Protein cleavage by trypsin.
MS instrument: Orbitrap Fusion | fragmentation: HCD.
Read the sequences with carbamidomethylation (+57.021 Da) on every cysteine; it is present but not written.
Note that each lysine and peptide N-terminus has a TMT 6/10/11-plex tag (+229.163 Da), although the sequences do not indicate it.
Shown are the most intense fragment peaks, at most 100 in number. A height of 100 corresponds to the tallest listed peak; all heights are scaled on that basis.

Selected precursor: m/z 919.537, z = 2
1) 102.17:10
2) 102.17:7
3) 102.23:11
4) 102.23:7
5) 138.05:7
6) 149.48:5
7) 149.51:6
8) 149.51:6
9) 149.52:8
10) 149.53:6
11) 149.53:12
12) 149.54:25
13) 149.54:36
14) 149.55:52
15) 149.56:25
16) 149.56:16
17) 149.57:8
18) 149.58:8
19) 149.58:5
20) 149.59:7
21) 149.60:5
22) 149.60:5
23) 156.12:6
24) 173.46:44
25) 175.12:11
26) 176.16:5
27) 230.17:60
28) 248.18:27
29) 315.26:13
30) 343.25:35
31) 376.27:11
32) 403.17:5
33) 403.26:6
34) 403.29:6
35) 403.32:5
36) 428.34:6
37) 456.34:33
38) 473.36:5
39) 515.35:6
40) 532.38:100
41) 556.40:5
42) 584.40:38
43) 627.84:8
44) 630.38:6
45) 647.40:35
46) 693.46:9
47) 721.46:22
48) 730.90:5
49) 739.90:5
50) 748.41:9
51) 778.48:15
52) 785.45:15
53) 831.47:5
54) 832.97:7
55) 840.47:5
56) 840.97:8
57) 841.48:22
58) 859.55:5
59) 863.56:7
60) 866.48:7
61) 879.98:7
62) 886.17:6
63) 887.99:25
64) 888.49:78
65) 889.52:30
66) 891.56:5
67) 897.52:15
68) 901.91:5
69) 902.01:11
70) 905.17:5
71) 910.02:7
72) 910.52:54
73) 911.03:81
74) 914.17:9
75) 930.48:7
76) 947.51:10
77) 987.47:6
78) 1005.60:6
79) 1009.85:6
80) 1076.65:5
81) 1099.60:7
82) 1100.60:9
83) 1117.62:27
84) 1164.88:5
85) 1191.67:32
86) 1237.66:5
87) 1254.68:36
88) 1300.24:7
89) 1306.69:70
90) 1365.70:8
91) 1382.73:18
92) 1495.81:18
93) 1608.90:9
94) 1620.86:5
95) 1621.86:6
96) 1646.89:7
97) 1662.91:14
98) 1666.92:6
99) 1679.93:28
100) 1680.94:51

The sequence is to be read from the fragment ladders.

The precursor at m/z 919.537 with charge 2+ has a neutral mass of 1837.059 Da.

y series from the C-terminal end, starting value H2O + H+ (19.018):
y1 175.12: +156.10 = R
y2 532.38: +357.26 = K(+229.16)
y3 647.40: +115.02 = D
y(n) 947.51: +300.11 = a mass that would fit H + Y, or N + W
y(n) 1117.62: +170.11 = a mass that would fit A + V, or G + L/I
y(n) 1254.68: +137.06 = H
y(n) 1382.73: +128.05 = Q
y(n) 1495.81: +113.08 = L/I
The last y ion falls 342.26 short of MH+, which corresponds to L/I with the terminal +229.16

In the b series, reading runs from the N-terminus and begins at a proton (1.007):
b1 343.25: +342.24 = L/I with the terminal +229.16
b2 456.34: +113.09 = L/I
b3 584.40: +128.06 = Q
b4 721.46: +137.06 = H
b5 778.48: +57.02 = G
b6 891.56: +113.08 = L/I
b7 1005.60: +114.04 = N
b8 1076.65: +71.05 = A
b9 1191.67: +115.02 = D
b10 1306.69: +115.02 = D
Mass difference, last b ion to MH+ minus H2O: 513.37 = a mass that would fit K(+229.16) + R

The matched sequence, LLQHGINADDKR, has a theoretical mass of 1837.058 Da. Note that the steps do not separate L from I.

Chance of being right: 99%
Fragment ions: 175.12: y_1; 532.38: y_2; 647.40: y_3; 947.51: y_6; 1117.62: y_8; 1254.68: y_9; 627.84: y_9^2; 1382.73: y_10; 1495.81: y_11; 748.41: y_11^2; 343.25: b_1; 456.34: b_2; 584.40: b_3; 721.46: b_4; 778.48: b_5; 891.56: b_6; 1005.60: b_7; 1076.65: b_8; 1191.67: b_9; 1306.69: b_10; 515.35: y_2-NH3; 630.38: y_3-NH3; 930.48: y_6-NH3; 1099.60: y_8-H2O; 1100.60: y_8-NH3; 1237.66: y_9-NH3; 1365.70: y_10-NH3; 739.90: y_11-NH3^2; 315.26: a_1; 428.34: a_2; 556.40: a_3; 693.46: a_4; 863.56: a_6; 910.52: precursor-H2O^2; 911.03: precursor-NH3^2; 230.17: tag ion